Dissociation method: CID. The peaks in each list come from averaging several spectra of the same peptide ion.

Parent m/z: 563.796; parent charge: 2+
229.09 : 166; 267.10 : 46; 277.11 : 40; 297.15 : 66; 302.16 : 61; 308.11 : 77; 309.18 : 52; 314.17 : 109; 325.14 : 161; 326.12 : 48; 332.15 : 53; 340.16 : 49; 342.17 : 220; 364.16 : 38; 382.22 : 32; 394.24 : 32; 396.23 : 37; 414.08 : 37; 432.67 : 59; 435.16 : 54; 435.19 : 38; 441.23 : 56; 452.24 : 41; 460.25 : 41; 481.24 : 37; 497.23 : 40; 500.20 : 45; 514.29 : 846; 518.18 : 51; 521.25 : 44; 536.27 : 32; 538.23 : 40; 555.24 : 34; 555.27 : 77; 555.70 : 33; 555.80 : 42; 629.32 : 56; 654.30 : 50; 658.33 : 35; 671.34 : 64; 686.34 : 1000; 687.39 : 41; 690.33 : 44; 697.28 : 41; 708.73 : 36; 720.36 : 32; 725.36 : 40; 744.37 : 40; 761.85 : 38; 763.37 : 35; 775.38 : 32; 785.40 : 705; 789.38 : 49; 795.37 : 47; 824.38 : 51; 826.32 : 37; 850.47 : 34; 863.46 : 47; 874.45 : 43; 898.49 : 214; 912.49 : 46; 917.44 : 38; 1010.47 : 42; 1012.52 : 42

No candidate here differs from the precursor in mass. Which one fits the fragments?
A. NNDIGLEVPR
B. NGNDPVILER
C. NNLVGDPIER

C

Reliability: confident, 99%
Marked peaks:
  229.09 b2
  314.17 a3
  325.14 b3-NH3
  342.17 b3
  441.23 b4
  481.24 b5-NH3
  514.29 y4
  555.27 p-NH3++
  629.32 y5
  686.34 y6
  785.40 y7
  898.49 y8
  1012.52 y9